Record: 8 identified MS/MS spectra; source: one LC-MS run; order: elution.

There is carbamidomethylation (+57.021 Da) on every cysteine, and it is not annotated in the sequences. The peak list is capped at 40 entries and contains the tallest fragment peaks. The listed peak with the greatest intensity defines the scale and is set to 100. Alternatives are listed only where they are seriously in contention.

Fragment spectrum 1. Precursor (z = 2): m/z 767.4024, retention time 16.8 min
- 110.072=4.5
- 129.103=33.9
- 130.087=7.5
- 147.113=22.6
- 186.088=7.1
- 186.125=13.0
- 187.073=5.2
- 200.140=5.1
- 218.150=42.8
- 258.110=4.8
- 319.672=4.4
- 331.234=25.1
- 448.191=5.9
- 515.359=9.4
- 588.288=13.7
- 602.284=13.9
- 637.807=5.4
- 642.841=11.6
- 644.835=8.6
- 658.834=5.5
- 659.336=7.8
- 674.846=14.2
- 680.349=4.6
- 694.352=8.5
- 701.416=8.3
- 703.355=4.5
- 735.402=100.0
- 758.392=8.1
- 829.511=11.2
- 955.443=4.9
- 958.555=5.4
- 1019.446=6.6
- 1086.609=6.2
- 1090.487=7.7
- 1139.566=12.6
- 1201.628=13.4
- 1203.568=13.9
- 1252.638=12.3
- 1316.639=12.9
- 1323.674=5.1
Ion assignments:
y1: 147.113
y2: 218.150
y3: 331.234
y5: 515.359
y7: 701.416
y8: 829.511
y9: 958.555
y10: 1086.609
y11: 1201.628
y12++: 674.846
b2: 186.125
b4: 448.191
b9: 1019.446
b10: 1090.487
b11: 1203.568
b11++: 602.284
b12: 1316.639
b12++: 658.834
b13++: 694.352
y1-H2O: 129.103
y1-NH3: 130.087
y2-H2O: 200.140
y12-CH4SO++: 642.841
b9-CH4SO: 955.443
b11-CH4SO: 1139.566
precursor-CH4SO++: 735.402
precursor-H2O++: 758.392
internal-AD: 187.073
internal-QE: 258.110
b12++ M+1: 659.336
Putative IDs:
1. GKM(ox)DQEKADAILAK, probability 99%

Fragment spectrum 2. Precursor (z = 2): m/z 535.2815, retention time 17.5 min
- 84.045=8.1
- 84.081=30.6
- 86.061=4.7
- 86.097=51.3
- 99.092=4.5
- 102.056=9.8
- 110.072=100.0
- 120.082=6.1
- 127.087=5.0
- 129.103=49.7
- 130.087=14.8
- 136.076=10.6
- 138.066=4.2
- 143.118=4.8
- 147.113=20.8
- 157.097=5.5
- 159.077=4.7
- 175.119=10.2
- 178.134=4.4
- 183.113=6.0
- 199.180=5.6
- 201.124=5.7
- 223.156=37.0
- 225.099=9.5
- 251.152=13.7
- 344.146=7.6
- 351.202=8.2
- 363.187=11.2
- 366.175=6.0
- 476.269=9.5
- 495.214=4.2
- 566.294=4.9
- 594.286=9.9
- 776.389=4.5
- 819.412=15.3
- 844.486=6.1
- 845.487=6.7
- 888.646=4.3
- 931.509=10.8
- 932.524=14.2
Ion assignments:
y1: 147.113
y3: 363.187
y4: 476.269
y7: 819.412
b2: 251.152
b3: 366.175
b4: 495.214
b5: 594.286
y1-H2O: 129.103
y1-NH3: 130.087
b7-H2O: 776.389
a2: 223.156
a5: 566.294
internal-LS-H2O: 183.113
internal-LS: 201.124
internal-DEV: 344.146
imm E-H2O: 84.045
imm K-NH3: 84.081
imm L/I: 86.097
imm E: 102.056
imm H: 110.072
Putative IDs:
1. HIDEVLSEK, probability 99%

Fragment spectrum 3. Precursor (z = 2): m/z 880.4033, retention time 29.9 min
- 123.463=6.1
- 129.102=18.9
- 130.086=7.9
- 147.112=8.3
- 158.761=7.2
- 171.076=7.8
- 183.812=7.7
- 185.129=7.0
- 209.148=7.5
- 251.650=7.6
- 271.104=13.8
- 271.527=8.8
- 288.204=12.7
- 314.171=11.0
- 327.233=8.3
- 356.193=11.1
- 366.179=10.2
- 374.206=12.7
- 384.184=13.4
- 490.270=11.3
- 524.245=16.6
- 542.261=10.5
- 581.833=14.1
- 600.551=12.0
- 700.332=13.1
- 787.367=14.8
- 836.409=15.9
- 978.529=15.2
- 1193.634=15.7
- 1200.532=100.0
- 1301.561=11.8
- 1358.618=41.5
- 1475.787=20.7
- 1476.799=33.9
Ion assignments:
y1: 147.112
y5: 700.332
y6: 787.367
y10: 1200.532
y11: 1301.561
y12: 1358.618
y1-H2O: 129.102
y1-NH3: 130.086
b4-H2O: 271.104
b5-H2O: 384.184
b7-H2O: 542.261
Putative IDs:
1. GSGSIGTPGCVSYNFEK, probability 90%

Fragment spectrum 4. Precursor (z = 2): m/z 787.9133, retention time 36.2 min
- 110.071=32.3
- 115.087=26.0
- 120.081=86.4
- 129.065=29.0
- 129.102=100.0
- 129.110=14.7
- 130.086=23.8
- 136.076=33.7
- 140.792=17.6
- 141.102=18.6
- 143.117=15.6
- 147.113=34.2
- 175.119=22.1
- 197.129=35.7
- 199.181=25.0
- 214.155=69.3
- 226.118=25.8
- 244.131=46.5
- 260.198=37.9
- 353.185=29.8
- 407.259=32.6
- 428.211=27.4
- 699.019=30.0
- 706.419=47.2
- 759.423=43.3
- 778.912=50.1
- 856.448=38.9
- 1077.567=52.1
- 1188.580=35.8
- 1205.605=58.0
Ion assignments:
y1: 147.113
y2: 260.198
y3: 407.259
y6: 706.419
y10: 1077.567
y11: 1205.605
y1-H2O: 129.102
y1-NH3: 130.086
y11-NH3: 1188.580
b3-NH3: 353.185
a2: 214.155
precursor-H2O++: 778.912
imm F: 120.081
Putative IDs:
1. QIQQANADGIEFLK, probability 90%

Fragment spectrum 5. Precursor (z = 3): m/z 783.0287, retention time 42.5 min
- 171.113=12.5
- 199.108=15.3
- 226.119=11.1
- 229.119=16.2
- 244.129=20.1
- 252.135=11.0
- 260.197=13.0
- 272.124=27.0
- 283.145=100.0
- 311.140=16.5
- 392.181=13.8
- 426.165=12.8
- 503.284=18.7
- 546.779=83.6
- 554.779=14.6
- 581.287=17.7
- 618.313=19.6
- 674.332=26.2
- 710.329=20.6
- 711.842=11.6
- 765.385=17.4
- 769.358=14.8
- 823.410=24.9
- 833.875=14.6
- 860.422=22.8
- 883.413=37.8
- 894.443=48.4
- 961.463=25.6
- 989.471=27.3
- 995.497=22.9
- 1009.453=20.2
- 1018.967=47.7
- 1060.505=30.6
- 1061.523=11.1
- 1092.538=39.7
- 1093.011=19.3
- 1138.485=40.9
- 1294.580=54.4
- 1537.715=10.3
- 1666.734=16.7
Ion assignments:
y2: 260.197
y4: 503.284
y5: 618.313
y6: 765.385
y8: 1009.453
y9: 1138.485
y11: 1294.580
y12++: 711.842
y13: 1537.715
y13++: 769.358
y14: 1666.734
y14++: 833.875
y15++: 883.413
y17++: 961.463
y18++: 1018.967
b2: 311.140
b3: 426.165
a2: 283.145
internal-VE: 229.119
internal-DK: 244.129
internal-DGV: 272.124
Putative IDs:
1. YFDGVVEDKGVEDEFDDQLK, probability 99%

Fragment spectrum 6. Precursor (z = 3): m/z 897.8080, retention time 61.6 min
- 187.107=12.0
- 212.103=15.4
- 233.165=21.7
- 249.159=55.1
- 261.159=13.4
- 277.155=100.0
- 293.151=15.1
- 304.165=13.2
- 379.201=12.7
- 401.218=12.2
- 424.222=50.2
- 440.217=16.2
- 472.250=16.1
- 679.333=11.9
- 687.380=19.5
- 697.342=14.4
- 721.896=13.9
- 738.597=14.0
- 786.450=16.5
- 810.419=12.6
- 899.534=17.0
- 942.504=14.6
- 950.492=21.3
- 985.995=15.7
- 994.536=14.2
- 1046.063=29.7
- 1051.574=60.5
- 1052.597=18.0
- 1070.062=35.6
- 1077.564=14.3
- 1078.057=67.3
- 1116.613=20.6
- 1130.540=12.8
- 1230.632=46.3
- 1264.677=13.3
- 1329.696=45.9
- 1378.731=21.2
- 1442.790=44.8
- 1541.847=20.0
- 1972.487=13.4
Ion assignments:
y2: 304.165
y3: 401.218
y4: 472.250
y6: 687.380
y7: 786.450
y8: 899.534
y11: 1230.632
y12: 1329.696
y13: 1442.790
y13++: 721.896
y14: 1541.847
y17++: 950.492
y20++: 1078.057
y23++: 1264.677
b2: 277.155
b3: 424.222
y20-CH4SO++: 1046.063
a2: 249.159
internal-VS: 187.107
internal-PN: 212.103
internal-LF-CO: 233.165
internal-LF: 261.159
Putative IDs:
1. YLFLPASPNM(ox)VLVDTDIVSKAPER, probability 99%

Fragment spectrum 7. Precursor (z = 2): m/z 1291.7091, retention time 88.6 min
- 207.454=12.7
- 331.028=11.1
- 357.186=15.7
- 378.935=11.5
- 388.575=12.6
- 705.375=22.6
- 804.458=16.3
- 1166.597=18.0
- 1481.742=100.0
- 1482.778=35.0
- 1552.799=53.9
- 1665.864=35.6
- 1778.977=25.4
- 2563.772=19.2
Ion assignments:
y9: 1166.597
y12: 1481.742
y13: 1552.799
y14: 1665.864
y15: 1778.977
b6: 705.375
b7: 804.458
Putative IDs:
1. TLETFIVLLAPFAPHISEELWR, probability 90%

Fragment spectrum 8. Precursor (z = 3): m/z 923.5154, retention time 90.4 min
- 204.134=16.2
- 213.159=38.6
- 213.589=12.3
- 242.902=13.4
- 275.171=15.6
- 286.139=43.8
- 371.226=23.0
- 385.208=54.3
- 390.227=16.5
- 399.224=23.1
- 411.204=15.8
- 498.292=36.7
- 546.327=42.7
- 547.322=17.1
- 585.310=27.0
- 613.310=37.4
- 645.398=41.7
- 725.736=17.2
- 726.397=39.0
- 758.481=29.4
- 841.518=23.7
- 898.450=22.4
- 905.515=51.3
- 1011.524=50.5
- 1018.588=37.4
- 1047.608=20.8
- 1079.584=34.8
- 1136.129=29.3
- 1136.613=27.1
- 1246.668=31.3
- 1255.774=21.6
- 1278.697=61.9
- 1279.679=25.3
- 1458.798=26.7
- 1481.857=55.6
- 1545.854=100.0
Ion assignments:
y2: 204.134
y3: 275.171
y6: 546.327
y7: 645.398
y8: 758.481
y9: 905.515
y10: 1018.588
y15: 1545.854
y20++: 1079.584
y21++: 1136.129
y24++: 1278.697
b2: 213.159
b4: 385.208
b5: 498.292
y4-NH3: 371.226
y9-CH4SO: 841.518
y15-CH4SO: 1481.857
internal-IDG: 286.139
internal-IDGL: 399.224
Putative IDs:
1. VIDGLITNFHLPESTLLM(ox)LVSALAGK, probability 90%

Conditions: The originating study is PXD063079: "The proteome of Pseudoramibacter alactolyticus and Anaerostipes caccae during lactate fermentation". Species in the dataset: Anaerostipes caccae and Pseudoramibacter alactolyticus. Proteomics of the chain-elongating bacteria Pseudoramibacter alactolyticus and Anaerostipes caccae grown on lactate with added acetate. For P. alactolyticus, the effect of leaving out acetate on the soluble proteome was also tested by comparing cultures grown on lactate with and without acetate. Recorded for this sample: material: cells; time: mid-exponential phase. Protein cleavage by trypsin. Fragmentation was carried out by HCD, with Q Exactive as the instrument.